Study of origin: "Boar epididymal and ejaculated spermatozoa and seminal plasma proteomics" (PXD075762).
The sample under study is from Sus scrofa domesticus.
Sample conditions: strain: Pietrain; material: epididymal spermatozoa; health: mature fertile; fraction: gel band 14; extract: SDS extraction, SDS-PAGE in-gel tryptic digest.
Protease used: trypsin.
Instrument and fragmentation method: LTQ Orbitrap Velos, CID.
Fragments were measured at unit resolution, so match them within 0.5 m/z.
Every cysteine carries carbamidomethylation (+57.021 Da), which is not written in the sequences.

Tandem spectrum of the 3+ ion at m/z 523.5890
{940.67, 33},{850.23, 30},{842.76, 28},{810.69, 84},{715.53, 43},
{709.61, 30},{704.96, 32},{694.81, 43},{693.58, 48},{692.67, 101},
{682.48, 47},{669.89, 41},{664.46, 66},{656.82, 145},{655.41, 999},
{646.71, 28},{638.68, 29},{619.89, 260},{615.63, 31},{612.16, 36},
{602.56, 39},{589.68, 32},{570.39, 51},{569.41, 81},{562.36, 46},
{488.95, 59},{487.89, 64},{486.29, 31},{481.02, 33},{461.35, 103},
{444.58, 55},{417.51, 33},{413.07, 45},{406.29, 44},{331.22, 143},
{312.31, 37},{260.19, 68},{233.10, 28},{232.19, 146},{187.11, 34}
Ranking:
* CVAVEAQ(deam)GAIQEHR: probable, 85%
Matched intensity: 62%
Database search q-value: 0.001
Species: Sus scrofa
Observed mass: 1567.745 Da
What each peak is: a2 at 232.19 | b2 at 260.19 | y2 at 312.31 | b3 at 331.22 | y8-H2O++ at 461.35 | y4 at 569.41 | y11++ at 619.89 | y12++ at 655.41 | y5-H2O at 664.46 | y5 at 682.48 | y13++ at 704.96 | y7 at 810.69